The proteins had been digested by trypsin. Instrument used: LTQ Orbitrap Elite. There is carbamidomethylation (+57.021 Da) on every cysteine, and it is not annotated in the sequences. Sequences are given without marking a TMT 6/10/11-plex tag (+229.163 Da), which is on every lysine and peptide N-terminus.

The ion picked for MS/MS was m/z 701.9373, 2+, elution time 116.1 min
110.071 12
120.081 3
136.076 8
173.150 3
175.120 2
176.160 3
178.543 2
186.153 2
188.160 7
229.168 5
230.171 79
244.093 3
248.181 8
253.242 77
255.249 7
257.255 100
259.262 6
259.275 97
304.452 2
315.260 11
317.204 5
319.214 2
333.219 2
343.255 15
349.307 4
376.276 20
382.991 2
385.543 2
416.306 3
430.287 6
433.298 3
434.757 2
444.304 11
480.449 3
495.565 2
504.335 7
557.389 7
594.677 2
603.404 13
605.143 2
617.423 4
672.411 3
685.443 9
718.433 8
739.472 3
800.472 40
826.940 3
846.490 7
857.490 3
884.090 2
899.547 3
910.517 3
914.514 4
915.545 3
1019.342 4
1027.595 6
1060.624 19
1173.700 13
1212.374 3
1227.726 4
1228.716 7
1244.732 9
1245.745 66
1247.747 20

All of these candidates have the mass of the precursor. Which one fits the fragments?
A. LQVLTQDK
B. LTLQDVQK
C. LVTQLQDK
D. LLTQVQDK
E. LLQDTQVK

LTLQDVQK, candidate B.

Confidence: confident, 99%
Peak identities: 376.276 [y1] | 504.335 [y2] | 603.404 [y3] | 718.433 [y4] | 846.490 [y5] | 1060.624 [y7] | 343.255 [b1] | 444.304 [b2] | 557.389 [b3] | 685.443 [b4] | 800.472 [b5] | 899.547 [b6] | 1027.595 [b7] | 315.260 [a1] | 416.306 [a2] | 230.171 [whole tag]